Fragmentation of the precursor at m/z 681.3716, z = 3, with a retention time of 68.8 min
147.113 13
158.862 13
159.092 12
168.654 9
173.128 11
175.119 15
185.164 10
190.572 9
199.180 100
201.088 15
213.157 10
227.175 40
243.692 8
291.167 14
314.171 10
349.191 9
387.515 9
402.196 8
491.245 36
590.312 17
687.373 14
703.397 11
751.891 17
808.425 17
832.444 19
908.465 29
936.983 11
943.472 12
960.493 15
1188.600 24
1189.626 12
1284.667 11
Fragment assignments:
y1 +K 147.113
y3 +GS 291.167
y5 +AE 491.245
y6 +V 590.312
y7 +L 703.397
y8 +E 832.444
y9 +Q 960.493
y11 +DI 1188.600
y13++ +GK 687.373
y14++ +E 751.891
y15++ +L 808.425
y17++ +AE 908.465
b2 +LI 227.175
y4-H2O 402.196
y9-NH3 943.472
a2 199.180
int. AE 201.088
int. IAE 314.171
Peptide matches:
1. LIAELEGKDIQELVAEGSK: 99%
PTMs: none | Formula: C89H152N22O32 | Calculated monoisotopic mass: 2041.0943 Da | Precursor error: -0.7 ppm | Share of listed intensity explained: 74% | Bonds covered: 12 of 18 | From protein: 60S acidic ribosomal protein P2 (ASPBRDRAFT_43225, A0A1L9UJI5) | Location: 42-60 | Neutral mass: 2041.093 Da | Residues whose order the peaks leave open: A3-E4, G7-K8, D9-I10, A15-E16, G17-S18

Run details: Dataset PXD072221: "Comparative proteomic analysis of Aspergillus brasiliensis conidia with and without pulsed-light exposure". Source species: Aspergillus brasiliensis CBS 101740. Experimental condition: strain: CBS 101740; material: conidia; treatment: pulsed light; dose: 1.24 J/cm2. Peptides were produced with trypsin as the protease. Acquired on Q Exactive HF.